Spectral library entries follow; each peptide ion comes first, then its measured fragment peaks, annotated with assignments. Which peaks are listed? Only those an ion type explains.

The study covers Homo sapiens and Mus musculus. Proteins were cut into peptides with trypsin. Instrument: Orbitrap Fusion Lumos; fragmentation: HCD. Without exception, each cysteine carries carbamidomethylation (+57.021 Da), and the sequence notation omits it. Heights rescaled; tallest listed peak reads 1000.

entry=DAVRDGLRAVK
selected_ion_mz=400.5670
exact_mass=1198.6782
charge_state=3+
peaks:
m/z 557.268, relInt 449, id b5
m/z 542.833, relInt 304, id y10++
m/z 534.321, relInt 244, id y10-NH3++
m/z 533.827, relInt 111, id y10-H2O++
m/z 527.294, relInt 644, id b10++
m/z 507.315, relInt 708, id y9++
m/z 498.802, relInt 595, id y9-NH3++
m/z 498.310, relInt 205, id y9-H2O++
m/z 477.760, relInt 710, id b9++
m/z 457.780, relInt 122, id y8++
m/z 449.267, relInt 236, id y8-NH3++
m/z 442.241, relInt 1000, id b4
m/z 394.564, relInt 96, id p-H2O+++
m/z 362.225, relInt 558, id y10+++
m/z 322.217, relInt 468, id y6++
m/z 187.072, relInt 186, id b2
m/z 159.077, relInt 631, id a2
m/z 147.113, relInt 690, id y1
Confidence: 0.99

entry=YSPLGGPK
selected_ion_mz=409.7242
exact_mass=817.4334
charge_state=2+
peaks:
m/z 655.378, relInt 308, id y7
m/z 637.367, relInt 15, id y7-H2O
m/z 568.346, relInt 1000, id y6
m/z 471.293, relInt 204, id y5
m/z 422.241, relInt 14, id PLGGP internal
m/z 358.209, relInt 300, id y4
m/z 328.193, relInt 16, id y7++
m/z 325.188, relInt 54, id PLGG internal
m/z 301.188, relInt 66, id y3
m/z 284.677, relInt 418, id y6++
m/z 268.166, relInt 11, id PLG internal
m/z 251.103, relInt 135, id b2
m/z 244.166, relInt 84, id y2
m/z 226.155, relInt 35, id y2-H2O
m/z 223.108, relInt 483, id a2
m/z 211.144, relInt 26, id PL internal
m/z 183.149, relInt 75, id PL-CO internal
m/z 147.113, relInt 18, id y1
Confidence: 0.90

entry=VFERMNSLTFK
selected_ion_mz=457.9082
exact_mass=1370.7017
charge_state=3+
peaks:
m/z 636.824, relInt 1000, id y10++
m/z 628.315, relInt 85, id y10-NH3++
m/z 627.819, relInt 82, id y10-H2O++
m/z 563.290, relInt 472, id y9++
m/z 554.284, relInt 66, id y9-H2O++
m/z 498.769, relInt 74, id y8++
m/z 395.229, relInt 124, id y3
m/z 294.181, relInt 196, id y2
m/z 276.171, relInt 32, id y2-H2O
m/z 247.144, relInt 35, id b2
m/z 219.149, relInt 220, id a2
m/z 147.113, relInt 271, id y1
Confidence: 0.99

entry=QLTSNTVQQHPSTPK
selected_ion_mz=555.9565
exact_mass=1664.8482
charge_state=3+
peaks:
m/z 1122.589, relInt 76, id y10
m/z 1021.542, relInt 213, id y9
m/z 982.495, relInt 152, id b9-H2O
m/z 922.474, relInt 612, id y8
m/z 905.450, relInt 231, id y8-NH3
m/z 904.463, relInt 96, id y8-H2O
m/z 854.437, relInt 97, id b8-H2O
m/z 794.416, relInt 264, id y7
m/z 777.390, relInt 99, id y7-NH3
m/z 726.379, relInt 121, id b7-H2O
m/z 712.861, relInt 544, id y13++
m/z 704.352, relInt 140, id y13-NH3++
m/z 703.854, relInt 103, id y13-H2O++
m/z 702.847, relInt 93, id b13-H2O++
m/z 666.358, relInt 323, id y6
m/z 662.337, relInt 472, id y12++
m/z 653.827, relInt 247, id y12-NH3++
m/z 653.331, relInt 97, id y12-H2O++
m/z 648.346, relInt 105, id y6-H2O
m/z 627.310, relInt 255, id b6-H2O
m/z 618.821, relInt 366, id y11++
m/z 610.307, relInt 221, id y11-NH3++
m/z 609.815, relInt 88, id y11-H2O++
m/z 609.300, relInt 121, id b11-NH3++
m/z 561.799, relInt 330, id y10++
m/z 560.281, relInt 93, id b10-H2O++
m/z 549.954, relInt 1000, id p-H2O+++
m/z 529.299, relInt 995, id y5
m/z 526.263, relInt 87, id b5-H2O
m/z 511.277, relInt 236, id y9++
m/z 461.742, relInt 106, id y8++
m/z 453.230, relInt 153, id y8-NH3++
m/z 452.736, relInt 125, id y8-H2O++
m/z 404.178, relInt 87, id TSNT internal
m/z 345.214, relInt 90, id y3
m/z 333.683, relInt 78, id y6++
m/z 326.172, relInt 284, id b3-NH3
m/z 303.130, relInt 95, id TSN internal
m/z 285.120, relInt 79, id TSN-H2O internal
m/z 244.166, relInt 556, id y2
m/z 242.150, relInt 193, id b2
m/z 226.155, relInt 116, id y2-H2O
m/z 225.124, relInt 134, id b2-NH3
m/z 224.140, relInt 162, id b2-H2O
m/z 214.155, relInt 582, id a2
m/z 189.087, relInt 93, id TS internal
m/z 161.092, relInt 112, id TS-CO internal
Confidence: 0.99

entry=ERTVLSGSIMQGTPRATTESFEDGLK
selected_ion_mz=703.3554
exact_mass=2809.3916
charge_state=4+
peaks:
m/z 1106.534, relInt 24, id y21++
m/z 1074.563, relInt 147, id b10
m/z 1063.018, relInt 25, id y20++
m/z 1046.569, relInt 32, id a10
m/z 1025.484, relInt 28, id y9
m/z 1008.514, relInt 21, id b19++
m/z 990.991, relInt 58, id y18++
m/z 943.523, relInt 708, id b9
m/z 934.449, relInt 847, id y17++
m/z 925.517, relInt 31, id b9-H2O
m/z 925.442, relInt 94, id y17-H2O++
m/z 924.435, relInt 35, id y8
m/z 915.528, relInt 242, id a9
m/z 868.929, relInt 890, id y16++
m/z 860.419, relInt 337, id y16-NH3++
m/z 859.923, relInt 133, id y16-H2O++
m/z 830.439, relInt 654, id b8
m/z 812.428, relInt 450, id b8-H2O
m/z 804.899, relInt 1000, id y15++
m/z 802.444, relInt 66, id a8
m/z 796.395, relInt 154, id y15-H2O++ iso1
m/z 795.893, relInt 142, id y15-H2O++
m/z 795.392, relInt 109, id y7
m/z 776.388, relInt 94, id y14++
m/z 743.407, relInt 128, id b7
m/z 725.864, relInt 161, id y13++
m/z 717.354, relInt 27, id y13-NH3++
m/z 708.358, relInt 44, id y6
m/z 686.385, relInt 63, id b6
m/z 668.372, relInt 23, id b6-H2O
m/z 623.301, relInt 40, id y17+++
m/z 599.353, relInt 130, id b5
m/z 561.289, relInt 43, id y5
m/z 486.268, relInt 58, id b4
m/z 463.260, relInt 72, id b9-H2O++
m/z 432.246, relInt 63, id y4
m/z 415.723, relInt 63, id b8++
m/z 406.718, relInt 127, id b8-H2O++
m/z 317.219, relInt 166, id y3
m/z 260.107, relInt 84, id MQ internal
m/z 201.124, relInt 21, id TV internal
m/z 173.129, relInt 27, id TV-CO internal
m/z 147.113, relInt 52, id y1
Confidence: 0.99

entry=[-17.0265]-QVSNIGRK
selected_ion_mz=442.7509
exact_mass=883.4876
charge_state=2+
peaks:
m/z 674.395, relInt 391, id y6
m/z 657.368, relInt 242, id y6-NH3
m/z 587.363, relInt 241, id y5
m/z 570.336, relInt 219, id y5-NH3
m/z 473.320, relInt 615, id y4
m/z 412.183, relInt 190, id b4
m/z 360.236, relInt 1000, id y3
m/z 337.701, relInt 524, id y6++
m/z 303.214, relInt 293, id y2
m/z 298.140, relInt 189, id b3
m/z 294.185, relInt 212, id y5++
m/z 183.113, relInt 542, id a2
m/z 147.113, relInt 784, id y1
Confidence: 0.99